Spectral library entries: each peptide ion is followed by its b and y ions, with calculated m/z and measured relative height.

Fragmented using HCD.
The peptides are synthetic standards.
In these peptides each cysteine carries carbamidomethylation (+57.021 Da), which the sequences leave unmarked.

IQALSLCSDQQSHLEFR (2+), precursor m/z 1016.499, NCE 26
    175.1190	176 y1
    242.1499	539 b2
    313.1870	999 b3
    322.1874	432 y2
    426.2711	185 b4
    451.2299	369 y3
    513.3031	195 b5
    564.3140	316 y4
    626.3872	118 b6
    701.3729	271 y5
    703.8095	65 y11++
    760.3516	94 y12++
    786.4178	50 b7
    788.4050	309 y6
    803.8676	242 y13++
    860.4096	330 y14++
    873.4499	14 b8
    895.9282	615 y15++
    916.4636	170 y7
    959.9575	151 y16++
    988.4768	98 b9
    1044.5221	332 y8
    1116.5354	38 b10
    1159.5491	152 y9
    1244.5940	45 b11
    1246.5811	374 y10
    1331.6260	25 b12
    1406.6117	606 y11
    1468.6849	80 b13
    1519.6958	272 y12
    1581.7689	110 b14
    1606.7278	501 y13
    1710.8115	79 b15
    1719.8119	93 y14
    1790.8490	153 y15

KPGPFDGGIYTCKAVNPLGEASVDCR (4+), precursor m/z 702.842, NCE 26
    175.1190	24 y1
    226.1550	29 b2
    335.1496	174 y2
    354.1607	14 y6++
    435.2294	22 b9++
    447.1927	20 y8++
    450.1765	135 y3
    549.2449	116 y4
    552.2611	46 y10++
    569.2838	82 b16+++
    601.6346	54 b17+++
    636.2770	327 y5
    639.3293	26 b18+++
    642.3246	15 b6
    658.3365	14 b19+++
    701.3507	28 b20+++
    707.3141	223 y6
    711.3477	30 b13++
    746.8663	61 b14++
    756.3675	28 b8
    796.4005	157 b15++
    836.3567	70 y7
    838.3982	20 y15++
    853.4219	999 b16++
    869.4516	98 b9
    888.9220	14 y16++
    893.3782	626 y8
    901.9484	17 b17++
    958.4904	83 b18++
    987.0011	84 b19++
    1006.4622	15 y9
    1032.5149	33 b10
    1051.5225	69 b20++
    1387.6635	23 y13

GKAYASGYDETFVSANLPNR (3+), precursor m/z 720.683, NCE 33
    175.1190	105 y1
    186.1237	81 b2
    193.6110	10 y3++
    257.1608	25 b3
    289.1619	17 y2
    386.2090	484 y7++
    386.2146	484 y3
    420.2242	27 b4
    491.2613	57 b5
    499.2987	154 y4
    572.2513	14 b11++
    578.2933	41 b6
    613.3416	310 y5
    635.3148	23 b7
    684.3787	292 y6
    771.4108	999 y7
    798.3781	37 b8
    870.4792	356 y8
    913.4050	73 b9
    1017.5476	110 y9
    1042.4476	48 b10
    1118.5953	28 y10
    1143.4952	96 b11
    1290.5637	72 b12

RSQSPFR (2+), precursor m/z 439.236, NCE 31
    175.1190	999 y1
    419.2401	69 y3
    459.2310	539 b4
    506.2722	86 y4
    703.3522	573 b6
    721.3628	665 y6

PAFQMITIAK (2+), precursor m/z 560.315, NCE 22
    147.1128	248 y1
    169.0972	878 b2
    218.1499	243 y2
    316.1656	335 b3
    331.2340	106 y3
    432.2816	248 y4
    444.2242	230 b4
    476.2702	233 y8++
    545.3657	196 y5
    575.2646	140 b5
    676.4062	315 y6
    688.3487	171 b6
    789.3964	99 b7
    804.4648	388 y7
    902.4804	44 b8
    951.5332	999 y8
    973.5176	75 b9
    1022.5703	332 y9

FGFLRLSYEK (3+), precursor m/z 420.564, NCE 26
    147.1128	75 y1
    205.0972	63 b2
    220.1130	2 y3++
    276.1554	21 y2
    352.1656	5 b3
    398.2216	11 y6++
    439.2187	12 y3
    454.7636	81 y7++
    526.2507	15 y4
    528.2979	291 y8++
    556.8086	999 y9++
    621.3508	6 b5
    639.3348	10 y5
    795.4359	11 y6
    821.4669	6 b7
    908.5200	13 y7
    984.5302	21 b8

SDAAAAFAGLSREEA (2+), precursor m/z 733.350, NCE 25
    203.0663	118 b2
    274.1034	546 b3
    345.1405	452 b4
    416.1776	540 b5
    487.2147	62 b6
    525.7643	28 y10++
    561.2829	14 y11++
    632.3200	23 y13++
    634.2831	255 b7
    688.8257	133 b14++
    761.3788	18 y7
    832.4159	999 y8
    962.4578	40 b11
    1050.5215	765 y10
    1121.5586	393 y11
    1192.5957	96 y12
    1263.6328	20 y13

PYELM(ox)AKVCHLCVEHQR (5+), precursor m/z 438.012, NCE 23
    175.1190	37 y1
    220.6219	50 y3++
    261.1234	66 b2
    303.1775	151 y2
    314.4922	81 y7+++
    334.6774	19 y5++
    360.1785	27 y8+++
    390.1660	50 b3
    414.6927	208 y6++
    415.8633	132 b10+++
    425.2124	999 b7++
    440.2365	85 y3
    446.5449	59 y10+++
    471.2347	231 y7++
    489.2432	52 y11+++
    503.2500	75 b4
    506.9016	35 b12+++
    512.9222	153 y12+++
    539.7642	40 y8++
    539.9244	28 b13+++
    561.9341	94 y13+++
    569.2791	56 y4
    582.9386	45 b14+++
    599.6287	226 y14+++
    623.2914	94 b10++
    642.6429	82 y15+++
    650.2854	95 b5
    668.3475	23 y5
    828.3781	27 y6

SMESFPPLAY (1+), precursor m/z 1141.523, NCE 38
    182.0812	58 y1
    219.0798	165 b2
    253.1183	106 y2
    348.1224	71 b3
    366.2024	45 y3
    435.1544	25 b4
    463.2551	350 y4
    560.3079	999 y5
    582.2228	6 b5

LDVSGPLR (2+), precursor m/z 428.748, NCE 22
    175.1190	33 y1
    229.1183	578 b2
    265.1583	3 y5++
    288.2030	4 y2
    314.6925	161 y6++
    328.1867	155 b3
    372.2060	3 y7++
    385.2558	91 y3
    415.2187	67 b4
    442.2773	414 y4
    529.3093	999 y5
    569.2930	3 b6
    628.3777	798 y6
    682.3770	3 b7
    743.4046	369 y7